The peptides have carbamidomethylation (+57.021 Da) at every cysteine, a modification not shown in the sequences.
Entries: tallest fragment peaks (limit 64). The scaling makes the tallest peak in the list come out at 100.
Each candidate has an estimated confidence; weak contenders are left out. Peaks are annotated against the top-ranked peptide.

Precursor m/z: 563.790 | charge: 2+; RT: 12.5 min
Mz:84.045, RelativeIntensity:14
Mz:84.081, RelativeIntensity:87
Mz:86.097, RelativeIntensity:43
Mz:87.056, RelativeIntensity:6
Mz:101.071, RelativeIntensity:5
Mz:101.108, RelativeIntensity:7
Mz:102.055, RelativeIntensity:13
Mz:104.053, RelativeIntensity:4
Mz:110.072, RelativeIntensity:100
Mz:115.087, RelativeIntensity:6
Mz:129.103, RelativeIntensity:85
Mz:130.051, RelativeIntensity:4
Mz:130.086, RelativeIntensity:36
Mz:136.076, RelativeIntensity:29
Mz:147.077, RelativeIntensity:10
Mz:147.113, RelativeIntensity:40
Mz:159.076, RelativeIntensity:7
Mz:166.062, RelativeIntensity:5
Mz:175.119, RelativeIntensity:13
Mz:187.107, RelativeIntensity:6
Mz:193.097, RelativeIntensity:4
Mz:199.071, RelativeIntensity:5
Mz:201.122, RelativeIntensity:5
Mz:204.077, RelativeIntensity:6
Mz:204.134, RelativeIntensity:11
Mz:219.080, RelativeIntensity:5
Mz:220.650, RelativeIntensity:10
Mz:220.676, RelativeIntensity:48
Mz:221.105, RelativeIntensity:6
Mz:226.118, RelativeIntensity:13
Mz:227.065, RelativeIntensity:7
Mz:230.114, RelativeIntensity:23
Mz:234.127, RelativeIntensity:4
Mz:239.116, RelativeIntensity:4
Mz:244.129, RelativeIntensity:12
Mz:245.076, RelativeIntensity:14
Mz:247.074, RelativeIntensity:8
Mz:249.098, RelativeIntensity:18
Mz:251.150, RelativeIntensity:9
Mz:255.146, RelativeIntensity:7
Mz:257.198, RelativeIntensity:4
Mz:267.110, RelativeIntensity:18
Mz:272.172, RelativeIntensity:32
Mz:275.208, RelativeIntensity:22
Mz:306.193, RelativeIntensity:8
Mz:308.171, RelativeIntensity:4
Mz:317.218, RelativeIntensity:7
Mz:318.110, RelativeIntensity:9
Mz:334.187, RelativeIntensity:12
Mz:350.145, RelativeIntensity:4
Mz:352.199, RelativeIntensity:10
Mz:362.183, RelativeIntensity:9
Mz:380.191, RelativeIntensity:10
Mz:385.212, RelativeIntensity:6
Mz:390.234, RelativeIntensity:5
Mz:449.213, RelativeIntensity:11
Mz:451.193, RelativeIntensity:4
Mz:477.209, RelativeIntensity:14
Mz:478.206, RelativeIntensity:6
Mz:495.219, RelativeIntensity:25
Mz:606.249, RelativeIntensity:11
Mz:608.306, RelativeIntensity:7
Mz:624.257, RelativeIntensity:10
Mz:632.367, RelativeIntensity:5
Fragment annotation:
- 84.045: Imm-E-18
- 84.081: Imm-K-17
- 86.097: Imm-L/I
- 101.108: Imm-K
- 102.055: a1
- 110.072: Imm-H
- 129.103: y1-18
- 130.086: y1-17
- 147.113: y1
- 227.065: b2-18
- 245.076: b2
- 257.198: y2-18
- 275.208: y2
- 308.171: y5-17^2+
- 362.183: int. IHE-18
- 380.191: int. IHE
- 385.212: y6^2+
- 390.234: y3
- 477.209: b4-18
- 495.219: b4
- 606.249: b5-18
- 624.257: b5
- 632.367: y5
Suggested sequence: EDIHEIDKK, probability 99%
Calculated mass: 1125.5666 Da | Bond coverage: 7 of 8 | Protein's organism: Plasmodium falciparum

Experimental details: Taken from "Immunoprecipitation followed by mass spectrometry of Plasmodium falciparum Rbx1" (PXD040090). Sample species: Plasmodium falciparum 3D7. Parasite lysates (NP-40) immunoprecipitated with Myc-Trap beads; eluates stacked on SDS-PAGE, in-gel trypsin digestion; LC-MS/MS on Q Exactive HF with HCD fragmentation. Sample details: genotype: episomal PfRbx1-myc expression; treatment: Myc-Trap immunoprecipitation; extract: anti-Myc immunoprecipitate eluate. Enzyme used for proteolysis: trypsin. Tandem mass spectra were obtained on Q Exactive HF by means of HCD fragmentation.